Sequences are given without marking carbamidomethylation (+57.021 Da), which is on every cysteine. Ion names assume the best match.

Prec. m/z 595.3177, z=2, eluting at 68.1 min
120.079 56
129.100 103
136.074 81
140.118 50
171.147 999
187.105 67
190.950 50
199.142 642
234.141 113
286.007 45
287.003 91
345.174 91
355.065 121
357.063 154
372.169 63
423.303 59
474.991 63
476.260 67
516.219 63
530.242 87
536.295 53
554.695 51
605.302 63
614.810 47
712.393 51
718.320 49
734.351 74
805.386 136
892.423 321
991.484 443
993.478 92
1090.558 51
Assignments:
ion	m/z
y1-H2O	129.100
a2	171.147
VS internal	187.105
b2	199.142
y2	234.141
y3-H2O	345.174
y4	476.260
y5	605.302
y6	734.351
y7	805.386
y8	892.423
y9	991.484
y10	1090.558
Candidate: VVVSAEELESK (confidence 99%)
Modified residues: none
Chemical formula: C51H88N12O20
Calculated mass: 1188.6238 Da
Precursor error: -2.5 ppm
Explained intensity: 70%
Bonds covered: 8 of 10
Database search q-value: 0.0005
Neutral mass: 1188.621 Da

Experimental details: Experimental condition: organism: Nicotiana benthamiana. Digestion: trypsin. Fragmentation by HCD; spectra measured on Orbitrap Exploris 480.